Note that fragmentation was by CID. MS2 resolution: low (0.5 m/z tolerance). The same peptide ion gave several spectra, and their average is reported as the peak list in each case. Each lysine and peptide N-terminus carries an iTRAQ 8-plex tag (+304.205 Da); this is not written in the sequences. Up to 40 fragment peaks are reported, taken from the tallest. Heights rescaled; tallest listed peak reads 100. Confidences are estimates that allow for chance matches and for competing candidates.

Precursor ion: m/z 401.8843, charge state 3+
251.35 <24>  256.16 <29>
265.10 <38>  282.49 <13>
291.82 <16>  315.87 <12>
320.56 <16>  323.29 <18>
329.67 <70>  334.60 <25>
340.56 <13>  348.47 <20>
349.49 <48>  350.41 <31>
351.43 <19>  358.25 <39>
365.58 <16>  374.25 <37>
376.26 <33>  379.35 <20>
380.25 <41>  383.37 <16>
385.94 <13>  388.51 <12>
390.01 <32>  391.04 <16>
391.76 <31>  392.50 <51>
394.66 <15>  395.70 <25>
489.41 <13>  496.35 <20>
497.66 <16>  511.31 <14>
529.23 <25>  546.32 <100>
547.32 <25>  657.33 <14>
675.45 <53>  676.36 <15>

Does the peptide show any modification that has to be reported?
The answer is no.

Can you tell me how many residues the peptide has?
Its length is 8 residues.

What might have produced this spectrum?
SHEGINSR
Probability: 98%

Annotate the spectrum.
b4++ = 358.25 | y3 = 376.26 | y4 = 489.41 | b2-H2O = 511.31 | y5 = 546.32 | y5 M+1 = 547.32 | y6 = 675.45 | y6 M+1 = 676.36